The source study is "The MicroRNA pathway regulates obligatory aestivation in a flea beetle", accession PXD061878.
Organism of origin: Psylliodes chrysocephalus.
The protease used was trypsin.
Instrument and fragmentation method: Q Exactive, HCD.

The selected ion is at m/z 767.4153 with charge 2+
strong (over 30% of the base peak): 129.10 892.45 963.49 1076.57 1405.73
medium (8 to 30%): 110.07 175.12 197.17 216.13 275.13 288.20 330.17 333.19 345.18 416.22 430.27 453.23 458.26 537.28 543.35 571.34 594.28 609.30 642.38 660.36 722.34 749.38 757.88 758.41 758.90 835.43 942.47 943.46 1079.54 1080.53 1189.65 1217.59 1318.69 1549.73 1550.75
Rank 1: KSELLAGLQSSGSTR, near certain, 99%
Modified residues: none | Formula: C63H112N20O24 | Calculated monoisotopic mass: 1532.8158 Da | Error: +0.1 ppm | Cleavages seen: 10 of 14 | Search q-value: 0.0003 | Precursor neutral mass: 1532.816 Da | Residues the ladder does not order: S10-T14
Identified fragments:
| m/z | ion |
|---|---|
| 175.12 | y1 |
| 216.13 | b2 |
| 330.17 | int SEL |
| 345.18 | b3 |
| 430.27 | a4 |
| 458.26 | b4 |
| 543.35 | a5 |
| 571.34 | b5 |
| 594.28 | y6 |
| 642.38 | b6 |
| 722.34 | y7 |
| 758.41 | precursor-18^2 |
| 758.90 | precursor-17^2 |
| 835.43 | y8 |
| 892.45 | y9 |
| 963.49 | y10 |
| 1076.57 | y11 |
| 1189.65 | y12 |
| 1318.69 | y13 |
| 1405.73 | y14 |